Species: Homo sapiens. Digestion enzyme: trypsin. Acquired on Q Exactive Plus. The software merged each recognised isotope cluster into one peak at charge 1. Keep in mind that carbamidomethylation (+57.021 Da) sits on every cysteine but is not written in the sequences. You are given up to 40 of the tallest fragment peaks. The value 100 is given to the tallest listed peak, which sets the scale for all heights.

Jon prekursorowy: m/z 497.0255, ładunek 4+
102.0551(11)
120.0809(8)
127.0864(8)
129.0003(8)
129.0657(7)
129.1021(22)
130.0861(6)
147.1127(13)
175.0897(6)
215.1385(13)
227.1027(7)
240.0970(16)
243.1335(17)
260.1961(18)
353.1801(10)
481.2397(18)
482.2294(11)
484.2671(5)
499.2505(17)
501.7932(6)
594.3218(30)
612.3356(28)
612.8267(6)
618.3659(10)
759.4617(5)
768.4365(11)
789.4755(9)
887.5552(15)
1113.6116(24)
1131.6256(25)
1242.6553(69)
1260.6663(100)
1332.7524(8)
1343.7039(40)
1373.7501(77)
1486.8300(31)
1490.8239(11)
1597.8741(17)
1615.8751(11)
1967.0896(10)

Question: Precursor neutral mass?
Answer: With 1.00728 as the proton mass, (m/z − 1.00728) × 4 = 1984.073 Da.

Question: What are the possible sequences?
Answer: QQLELLEEDKKELELK 0.99

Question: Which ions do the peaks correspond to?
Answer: 102.06 = imm. E; 129.10 = y_1-H2O; 130.09 = y_1-NH3; 147.11 = y_1; 215.14 = int(LE-CO); 240.10 = b_2-NH3; 243.13 = int(LE); 260.20 = y_2; 353.18 = b_3-NH3; 481.24 = b_4-H2O; 499.25 = b_4; 501.79 = y_8++; 594.32 = b_5-H2O; 612.34 = b_5; 759.46 = y_6; 887.56 = y_7; 1113.61 = y_9-H2O; 1131.63 = y_9; 1242.66 = y_10-H2O; 1260.67 = y_10; 1373.75 = y_11; 1486.83 = y_12; 1597.87 = y_13-H2O; 1615.88 = y_13

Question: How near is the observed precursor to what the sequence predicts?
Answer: Error in ppm: 0.0 (calculated m/z 497.0255).

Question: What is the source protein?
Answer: Shootin-1 (SHTN1, A0MZ66), residues 308 to 323.

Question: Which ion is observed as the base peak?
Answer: m/z 1260.6663 is labelled y_10, which refers to the last 10 residues (EEDKKELELK), charge 1+.